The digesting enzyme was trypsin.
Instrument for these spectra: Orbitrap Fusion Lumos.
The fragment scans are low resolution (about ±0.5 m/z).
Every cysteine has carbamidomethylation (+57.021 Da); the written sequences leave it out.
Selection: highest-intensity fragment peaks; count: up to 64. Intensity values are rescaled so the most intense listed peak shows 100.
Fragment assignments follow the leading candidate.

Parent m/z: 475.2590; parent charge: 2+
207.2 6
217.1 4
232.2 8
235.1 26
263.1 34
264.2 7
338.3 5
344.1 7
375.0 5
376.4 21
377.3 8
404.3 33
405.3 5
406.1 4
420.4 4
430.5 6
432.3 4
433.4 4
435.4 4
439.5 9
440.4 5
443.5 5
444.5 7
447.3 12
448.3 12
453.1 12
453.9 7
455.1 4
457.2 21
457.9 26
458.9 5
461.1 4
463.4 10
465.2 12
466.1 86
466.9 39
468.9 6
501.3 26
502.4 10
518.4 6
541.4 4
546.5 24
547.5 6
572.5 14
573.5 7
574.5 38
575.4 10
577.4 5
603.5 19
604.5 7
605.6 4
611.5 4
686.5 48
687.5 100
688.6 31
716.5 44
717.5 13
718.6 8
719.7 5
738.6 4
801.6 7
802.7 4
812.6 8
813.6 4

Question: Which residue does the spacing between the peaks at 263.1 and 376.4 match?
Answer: Gap 113.3: leucine or isoleucine (L/I), residue mass 113.1.

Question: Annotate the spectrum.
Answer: y2 232.2; a2 235.1; b2 263.1; b3 376.4; y4 404.3; y4 13C 405.3; precursor-H2O++ 466.1; a5 518.4; b5 546.5; b5 13C 547.5; y6 574.5; y6 13C 575.4; b6 603.5; b6 13C 604.5; y7 687.5; y7 13C 688.6

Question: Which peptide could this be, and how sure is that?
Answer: YVIVAGDGR - 95%

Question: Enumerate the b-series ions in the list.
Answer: b2, b3, b5 and b6.